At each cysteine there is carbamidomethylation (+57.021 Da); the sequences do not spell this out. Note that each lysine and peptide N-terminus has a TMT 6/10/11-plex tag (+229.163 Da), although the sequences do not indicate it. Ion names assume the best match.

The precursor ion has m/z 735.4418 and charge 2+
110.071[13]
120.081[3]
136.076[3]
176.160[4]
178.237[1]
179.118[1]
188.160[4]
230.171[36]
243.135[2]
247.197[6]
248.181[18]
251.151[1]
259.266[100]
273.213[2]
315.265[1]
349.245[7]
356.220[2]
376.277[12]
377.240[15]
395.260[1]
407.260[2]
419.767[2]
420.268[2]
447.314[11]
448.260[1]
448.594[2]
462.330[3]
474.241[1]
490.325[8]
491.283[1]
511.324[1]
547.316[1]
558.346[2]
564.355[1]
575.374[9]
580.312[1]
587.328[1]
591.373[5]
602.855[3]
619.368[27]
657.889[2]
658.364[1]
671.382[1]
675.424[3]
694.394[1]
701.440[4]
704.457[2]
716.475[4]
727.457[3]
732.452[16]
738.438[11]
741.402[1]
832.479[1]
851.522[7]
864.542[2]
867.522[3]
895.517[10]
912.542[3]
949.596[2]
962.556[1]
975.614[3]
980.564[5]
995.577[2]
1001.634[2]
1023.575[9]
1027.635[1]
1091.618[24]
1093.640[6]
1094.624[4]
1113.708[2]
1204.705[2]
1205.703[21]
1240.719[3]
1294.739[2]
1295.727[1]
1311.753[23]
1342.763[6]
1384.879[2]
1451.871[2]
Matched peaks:
- 376.277: y1+
- 447.314: y2+
- 575.374: y3+
- 738.438: y4+
- 851.522: y5+
- 980.564: y6+
- 1093.640: y7+
- 377.240: b1+
- 490.325: b2+
- 619.368: b3+
- 732.452: b4+
- 895.517: b5+
- 1023.575: b6+
- 558.346: y3-NH3+
- 962.556: y6-H2O+
- 349.245: a1+
- 462.330: a2+
- 591.373: a3+
- 704.457: a4+
- 867.522: a5+
- 995.577: a6+
- 356.220: int. LEL
- 120.081: immonium F
- 136.076: immonium Y
- 230.171: intact tag
Suggested sequence: FLELYQAK
ID confidence: very high
Other possibilities: nothing close
PTMs: only the fixed ones
Formula: C65[13C]8H114N12[15N]2O17
Theoretical neutral mass: 1468.8695 Da
Explained intensity: 41%
Bond coverage: 7 of 7
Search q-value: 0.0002
Taxon: Bacillus subtilis

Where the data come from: Sample origin: Bacillus subtilis PY79. Conditions of this sample: strain: PY79; material: mature spores; extract: high pH reversed-phase peptide fraction; fraction: 7. enzyme=trypsin. Note that the instrument was Orbitrap Fusion.